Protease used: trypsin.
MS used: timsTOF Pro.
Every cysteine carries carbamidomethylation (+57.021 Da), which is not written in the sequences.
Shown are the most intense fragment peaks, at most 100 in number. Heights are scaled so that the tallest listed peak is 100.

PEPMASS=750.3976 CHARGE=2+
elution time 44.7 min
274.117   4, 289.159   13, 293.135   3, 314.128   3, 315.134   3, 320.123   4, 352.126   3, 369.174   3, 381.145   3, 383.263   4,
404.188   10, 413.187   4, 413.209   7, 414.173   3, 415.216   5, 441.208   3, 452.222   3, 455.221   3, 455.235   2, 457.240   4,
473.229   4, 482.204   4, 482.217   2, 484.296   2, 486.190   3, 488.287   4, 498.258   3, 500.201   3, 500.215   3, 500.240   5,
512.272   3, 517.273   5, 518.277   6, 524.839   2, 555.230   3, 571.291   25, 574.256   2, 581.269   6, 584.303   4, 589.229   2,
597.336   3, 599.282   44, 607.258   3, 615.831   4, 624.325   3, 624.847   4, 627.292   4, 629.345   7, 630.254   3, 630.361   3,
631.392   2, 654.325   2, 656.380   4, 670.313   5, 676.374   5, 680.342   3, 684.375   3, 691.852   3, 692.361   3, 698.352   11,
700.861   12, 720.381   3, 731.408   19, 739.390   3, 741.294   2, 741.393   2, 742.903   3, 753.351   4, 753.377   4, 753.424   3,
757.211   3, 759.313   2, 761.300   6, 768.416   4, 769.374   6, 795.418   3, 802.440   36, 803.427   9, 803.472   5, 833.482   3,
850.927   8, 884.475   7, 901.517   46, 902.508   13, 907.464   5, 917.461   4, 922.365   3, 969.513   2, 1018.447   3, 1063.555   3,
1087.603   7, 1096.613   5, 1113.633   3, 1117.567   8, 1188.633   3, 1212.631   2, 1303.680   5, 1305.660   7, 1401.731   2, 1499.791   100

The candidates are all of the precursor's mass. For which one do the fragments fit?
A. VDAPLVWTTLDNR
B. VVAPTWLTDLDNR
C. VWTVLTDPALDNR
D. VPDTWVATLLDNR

VPDTWVATLLDNR (D). Matches among the b and y ions: 5 for A, 5 for B, 5 for C and 16 for D.

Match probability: 0.99
Fragment ions:
- y2, 289.159
- y3, 404.188
- b4, 413.209
- internal PDTW, 500.215
- y4-NH3, 500.240
- y4, 517.273
- a5, 571.291
- b5-H2O, 581.269
- b5, 599.282
- y5, 630.361
- b6-H2O, 680.342
- y12-H2O++, 691.852
- y12-NH3++, 692.361
- b6, 698.352
- y12++, 700.861
- y6, 731.408
- precursor-H2O++, 741.393
- b7, 769.374
- y7, 802.440
- y8-NH3, 884.475
- y8, 901.517
- y9, 1087.603
- b10, 1096.613
- y10, 1188.633
- y11, 1303.680
- precursor, 1499.791